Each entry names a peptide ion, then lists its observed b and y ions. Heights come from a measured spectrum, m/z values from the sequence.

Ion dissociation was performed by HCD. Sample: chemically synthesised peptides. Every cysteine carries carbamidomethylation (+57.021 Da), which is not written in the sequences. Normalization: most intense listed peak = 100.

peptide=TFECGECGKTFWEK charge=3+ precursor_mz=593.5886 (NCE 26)
147.113 5 y1
249.123 23 b2
276.155 3 y2
378.166 4 b3
462.235 3 y3
528.253 3 y8 2+
609.303 2 y4
621.285 15 y10 2+
701.300 42 y11 2+
710.351 3 y5
765.821 100 y12 2+
839.355 14 y13 2+
895.467 2 y7
1055.498 3 y8
1241.562 3 y10

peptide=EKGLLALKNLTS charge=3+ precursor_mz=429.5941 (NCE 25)
106.050 100 y1
207.098 19 y2
258.145 11 b2
271.171 3 b5 2+
306.689 3 b6 2+
315.166 3 b3
338.205 5 y6 2+
363.231 1 b7 2+
427.279 4 b8 2+
428.250 16 b4
484.300 22 b9 2+
540.842 39 b10 2+
541.334 40 b5
562.320 24 y5
591.366 13 b11 2+
612.372 20 b6
675.404 16 y6
725.456 15 b7
746.441 8 y7
853.551 6 b8
967.594 2 b9

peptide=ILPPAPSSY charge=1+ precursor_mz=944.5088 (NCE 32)
227.175 3 b2
453.198 15 y4
492.318 2 b5
524.235 3 y5
621.288 7 y6
718.341 100 y7

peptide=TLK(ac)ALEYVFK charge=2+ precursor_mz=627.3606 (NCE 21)
147.113 6 y1
215.139 31 b2
294.181 11 y2
385.245 31 b3
393.250 4 y3
456.282 14 b4
520.295 100 y8 2+
556.313 9 y4
569.366 6 b5
576.837 11 y9 2+
685.356 14 y5
698.408 4 b6
798.440 23 y6
861.472 3 b7
869.477 66 y7
960.540 5 b8
1039.582 61 y8
1107.609 3 b9

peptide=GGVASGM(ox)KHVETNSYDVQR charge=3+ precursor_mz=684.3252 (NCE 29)
175.119 13 y1
214.119 100 b3
285.156 26 b4
402.246 42 y3
421.203 28 b9 2+
470.737 22 b10 2+
517.273 23 y4
535.258 25 b11 2+
642.804 8 b13 2+
674.318 9 y11 2+
680.336 25 y5
738.365 12 y12 2+
767.368 41 y6
825.365 19 b16 2+
840.394 36 y14 2+
841.398 18 b9
881.411 34 y7
883.910 100 y15 2+
919.429 99 y16 2+
982.459 61 y8
1111.501 49 y9
1210.570 9 y10
1347.629 19 y11

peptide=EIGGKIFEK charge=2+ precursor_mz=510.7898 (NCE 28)
147.113 24 y1
243.134 11 b2
276.155 7 y2
361.216 2 y6 2+
389.727 32 y7 2+
423.224 17 y3
446.269 20 y8 2+
485.272 1 b5
536.308 13 y4
598.356 3 b6
664.403 4 y5
721.424 6 y6
745.424 2 b7
778.446 100 y7
874.467 7 b8
891.530 3 y8

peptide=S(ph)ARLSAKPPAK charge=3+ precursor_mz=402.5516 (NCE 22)
147.113 24 y1
206.631 32 y4 2+
270.679 4 y5 2+
306.197 4 y6 2+
315.203 10 y3
349.713 5 y7 2+
395.144 4 b3
406.255 3 y8 2+
412.255 100 y4
530.271 49 b10 2+
540.350 5 y5
595.260 5 b5
611.388 3 y6
666.297 18 b6
794.392 6 b7

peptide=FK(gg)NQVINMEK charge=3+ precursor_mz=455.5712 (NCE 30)
147.113 17 y1
252.632 3 b3 2+
276.155 15 y2
316.661 10 b4 2+
317.665 5 y5 2+
390.214 12 b2
407.196 23 y3
504.257 11 b3
521.239 63 y4
632.315 48 b4
634.323 100 y5
731.383 16 b5
733.391 14 y6

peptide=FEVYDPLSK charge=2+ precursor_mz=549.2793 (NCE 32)
147.113 3 y1
234.145 17 y2
277.118 95 b2
347.229 4 y3
376.187 4 b3
444.282 100 y4
559.309 24 y5
722.372 46 y6
821.440 86 y7
950.483 22 y8

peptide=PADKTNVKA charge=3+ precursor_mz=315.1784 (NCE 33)
169.097 32 b2
218.150 100 y2
284.124 49 b3
314.158 6 b6 2+
317.218 18 y3
330.706 11 y6 2+
363.693 3 b7 2+
388.219 32 y7 2+
412.219 12 b4
423.738 10 y8 2+
431.261 17 y4
513.267 15 b5
532.309 32 y5
627.310 8 b6
660.404 12 y6
775.431 11 y7

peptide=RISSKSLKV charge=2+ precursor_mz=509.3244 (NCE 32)
118.086 3 y1
246.181 30 y2
330.195 6 b6 2+
359.265 3 y3
386.737 9 b7 2+
450.785 100 b8 2+
572.352 17 b5
659.383 22 b6
772.468 60 b7